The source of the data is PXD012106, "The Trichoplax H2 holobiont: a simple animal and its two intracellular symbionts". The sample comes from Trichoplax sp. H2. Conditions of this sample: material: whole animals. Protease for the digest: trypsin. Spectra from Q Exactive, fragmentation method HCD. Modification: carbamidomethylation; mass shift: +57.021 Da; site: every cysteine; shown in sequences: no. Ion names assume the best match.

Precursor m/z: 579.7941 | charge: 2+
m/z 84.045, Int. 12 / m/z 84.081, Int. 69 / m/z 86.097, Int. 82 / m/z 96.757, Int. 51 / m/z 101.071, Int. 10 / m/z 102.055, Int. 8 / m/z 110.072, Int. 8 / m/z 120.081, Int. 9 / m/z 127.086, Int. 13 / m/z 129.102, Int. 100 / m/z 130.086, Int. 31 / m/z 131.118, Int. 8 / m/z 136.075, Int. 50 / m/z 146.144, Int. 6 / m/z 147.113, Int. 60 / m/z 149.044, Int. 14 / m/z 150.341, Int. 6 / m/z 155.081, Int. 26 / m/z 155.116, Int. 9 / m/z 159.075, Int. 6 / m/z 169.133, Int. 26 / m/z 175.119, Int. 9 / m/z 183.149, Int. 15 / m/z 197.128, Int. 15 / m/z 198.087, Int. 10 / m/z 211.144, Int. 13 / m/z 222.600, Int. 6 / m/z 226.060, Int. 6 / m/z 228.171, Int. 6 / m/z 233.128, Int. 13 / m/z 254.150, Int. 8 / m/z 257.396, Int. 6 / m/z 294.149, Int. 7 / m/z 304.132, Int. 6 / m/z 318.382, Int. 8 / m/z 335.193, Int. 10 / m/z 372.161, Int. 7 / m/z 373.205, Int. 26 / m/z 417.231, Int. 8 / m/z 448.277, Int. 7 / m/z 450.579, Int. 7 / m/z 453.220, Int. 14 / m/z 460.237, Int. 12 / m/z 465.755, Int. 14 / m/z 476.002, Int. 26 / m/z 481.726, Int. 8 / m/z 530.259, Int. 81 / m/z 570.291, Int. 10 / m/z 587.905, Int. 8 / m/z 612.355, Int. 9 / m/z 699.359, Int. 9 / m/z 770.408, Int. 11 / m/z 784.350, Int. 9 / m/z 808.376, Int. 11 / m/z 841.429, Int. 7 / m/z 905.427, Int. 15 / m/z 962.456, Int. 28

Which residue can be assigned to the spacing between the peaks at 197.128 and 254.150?
The match is glycine (G): gap 57.022, residue mass 57.021.

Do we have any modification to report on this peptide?
Modifications to report: none.

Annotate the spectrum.
y1 at 147.113 | y3 at 373.205 | y4 at 460.237 | y7 at 808.376 | y8 at 905.427 | y8++ at 453.220 | y9 at 962.456 | y9++ at 481.726 | y10++ at 530.259 | b2 at 197.128 | b3 at 254.150 | b7 at 699.359 | y1-H2O at 129.102 | y1-NH3 at 130.086 | a2 at 169.133 | immonium E-H2O at 84.045 | immonium K-NH3 at 84.081 | immonium Q at 101.071 | immonium E at 102.055 | immonium Y at 136.075

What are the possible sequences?
VPGPGQYSPEK
Match confidence: very strong, 99%

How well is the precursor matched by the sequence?
Calc. m/z 579.7931, error +1.7 ppm.

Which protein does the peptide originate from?
Outer dense fiber protein 3 (TRIADDRAFT_63778, B3RSS7, Trichoplax adhaerens), residues 96 to 106.